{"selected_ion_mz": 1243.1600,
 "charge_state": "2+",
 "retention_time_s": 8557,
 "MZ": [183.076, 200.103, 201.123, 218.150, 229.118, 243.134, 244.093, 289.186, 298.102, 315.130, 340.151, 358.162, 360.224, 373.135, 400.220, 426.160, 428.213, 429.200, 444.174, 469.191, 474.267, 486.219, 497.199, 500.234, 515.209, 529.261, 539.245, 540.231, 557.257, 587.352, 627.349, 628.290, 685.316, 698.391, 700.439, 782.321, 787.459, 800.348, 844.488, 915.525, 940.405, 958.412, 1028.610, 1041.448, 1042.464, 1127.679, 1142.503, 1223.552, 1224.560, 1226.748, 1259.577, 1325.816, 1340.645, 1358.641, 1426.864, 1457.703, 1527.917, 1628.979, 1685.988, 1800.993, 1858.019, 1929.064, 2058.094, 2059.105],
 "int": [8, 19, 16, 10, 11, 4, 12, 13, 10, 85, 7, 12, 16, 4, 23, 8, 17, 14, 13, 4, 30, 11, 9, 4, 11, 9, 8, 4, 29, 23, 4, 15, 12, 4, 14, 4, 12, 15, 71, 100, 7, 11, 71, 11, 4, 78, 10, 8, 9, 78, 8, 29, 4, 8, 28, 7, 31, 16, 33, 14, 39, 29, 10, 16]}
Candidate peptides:
  AQDIEAGDGTTTVVVIAGSLLNAAAK (secure, 99%)
Modified residues: none; Elemental formula: C106H181N29O39; Calculated monoisotopic mass: 2484.3071 Da; Precursor error: -0.7 ppm; Intensity explained: 91%; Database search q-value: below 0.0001; Taxon: Nematostella vectensis; Measured neutral mass: 2484.305 Da; Residues the ladder does not order: A1-Q2, G9-T10, G18-S19, A25-K26
Labelled peaks:
ion	m/z
y2	218.150
y3	289.186
y4	360.224
y5	474.267
y6	587.352
y7	700.439
y9	844.488
y10	915.525
y11	1028.610
y12	1127.679
y13	1226.748
y14	1325.816
y15	1426.864
y16	1527.917
y18	1685.988
y19	1800.993
y20	1858.019
y21	1929.064
y22	2058.094
b2	200.103
b3	315.130
b4	428.213
b5	557.257
b6	628.290
b7	685.316
b8	800.348
b10	958.412
b13	1259.577
b14	1358.641
b15	1457.703
y2-NH3	201.123
b2-NH3	183.076
b3-NH3	298.102
b5-H2O	539.245
b5-NH3	540.231
b10-H2O	940.405
b11-H2O	1041.448
b12-H2O	1142.503
b14-H2O	1340.645
a4	400.220
a5	529.261
internal-DI	229.118
internal-IE	243.134
internal-QD	244.093
internal-DIE-H2O	340.151
internal-DIE	358.162
internal-EAGD	373.135
internal-DIEA	429.200
internal-QDIE	486.219
y22 isotope	2059.105

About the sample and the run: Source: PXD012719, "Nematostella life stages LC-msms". The sample analysed here came from Nematostella vectensis. The peptides result from digestion with trypsin. Tandem mass spectra were obtained on Q Exactive by means of HCD fragmentation.